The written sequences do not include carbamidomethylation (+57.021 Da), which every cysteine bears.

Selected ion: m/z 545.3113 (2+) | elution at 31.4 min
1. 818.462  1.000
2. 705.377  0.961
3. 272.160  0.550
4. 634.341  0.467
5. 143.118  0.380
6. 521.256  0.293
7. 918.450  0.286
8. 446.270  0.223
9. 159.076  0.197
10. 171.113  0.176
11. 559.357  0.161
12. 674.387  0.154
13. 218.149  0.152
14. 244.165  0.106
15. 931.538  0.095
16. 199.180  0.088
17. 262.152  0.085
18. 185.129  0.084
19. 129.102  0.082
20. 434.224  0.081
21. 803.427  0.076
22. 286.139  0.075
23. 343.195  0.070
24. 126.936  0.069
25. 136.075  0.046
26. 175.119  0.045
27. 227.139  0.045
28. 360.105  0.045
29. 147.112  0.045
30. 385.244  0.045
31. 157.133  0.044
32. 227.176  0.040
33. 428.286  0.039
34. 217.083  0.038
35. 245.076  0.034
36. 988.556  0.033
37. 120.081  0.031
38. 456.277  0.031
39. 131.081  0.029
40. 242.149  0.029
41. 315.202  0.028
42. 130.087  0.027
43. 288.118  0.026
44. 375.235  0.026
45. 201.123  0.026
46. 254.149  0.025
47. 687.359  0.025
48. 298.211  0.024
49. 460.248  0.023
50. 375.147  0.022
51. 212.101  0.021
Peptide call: TGILALSSEAK (99%)
Chemical formula: C47H84N12O17; Theoretical neutral mass: 1088.6077 Da; Cleavages seen: 9 of 10; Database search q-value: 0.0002; Protein's organism: Stylophora pistillata
Fragment assignments:
y1-H2O: 129.10
y1-NH3: 130.09
a2: 131.08
GI-CO internal: 143.12
y1: 147.11
LA-CO internal: 157.13
b2: 159.08
GI internal: 171.11
LA internal: 185.13
IL-CO internal: 199.18
y2-NH3: 201.12
SE internal: 217.08
y2: 218.15
IL internal: 227.18
a3: 244.17
b3-H2O: 254.15
b3: 272.16
SEA internal: 288.12
ILA internal: 298.21
b4: 385.24
a5: 428.29
y4: 434.22
b5: 456.28
y5: 521.26
y6: 634.34
y7-H2O: 687.36
y7: 705.38
y8: 818.46
y9: 931.54
y10: 988.56

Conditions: Sample origin: Stylophora pistillata. Proteins were cut into peptides with trypsin. MS2 fragmentation method: HCD.